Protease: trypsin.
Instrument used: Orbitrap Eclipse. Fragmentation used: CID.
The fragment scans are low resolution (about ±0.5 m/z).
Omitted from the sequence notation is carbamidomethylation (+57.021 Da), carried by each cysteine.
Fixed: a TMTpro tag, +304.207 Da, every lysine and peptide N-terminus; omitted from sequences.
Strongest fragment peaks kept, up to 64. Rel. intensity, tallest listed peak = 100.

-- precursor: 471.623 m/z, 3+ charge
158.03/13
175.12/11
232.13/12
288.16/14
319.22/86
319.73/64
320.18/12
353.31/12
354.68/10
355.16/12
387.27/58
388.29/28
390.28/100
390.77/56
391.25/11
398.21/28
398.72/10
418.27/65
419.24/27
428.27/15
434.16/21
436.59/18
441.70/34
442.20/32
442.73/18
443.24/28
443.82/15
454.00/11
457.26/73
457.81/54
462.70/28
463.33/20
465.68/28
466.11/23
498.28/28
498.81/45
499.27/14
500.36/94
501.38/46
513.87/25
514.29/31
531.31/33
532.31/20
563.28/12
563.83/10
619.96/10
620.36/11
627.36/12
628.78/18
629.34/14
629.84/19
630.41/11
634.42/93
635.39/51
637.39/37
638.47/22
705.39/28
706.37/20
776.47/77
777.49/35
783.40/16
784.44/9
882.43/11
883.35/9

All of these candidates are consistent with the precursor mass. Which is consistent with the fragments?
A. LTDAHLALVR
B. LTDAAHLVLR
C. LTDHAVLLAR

(B)
b and y ions matched: 10 for A, 17 for B and 6 for C.

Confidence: very strong, 99%
Fragment ions:
  390.28 a1 or y7²⁺
  500.36 y4
  634.42 b3
  319.22 y5²⁺
  776.47 b5
  457.26 b6²⁺
  418.27 b1
  387.27 y3
  635.39 b3 13C
  637.39 y5
  777.49 b5 13C
  514.29 b7²⁺
  498.28 y9²⁺
  465.68 parent-H2O³⁺
  705.39 b4
  288.16 y2
  563.28 b8²⁺
  175.12 y1
  619.96 b9²⁺
  354.68 y6²⁺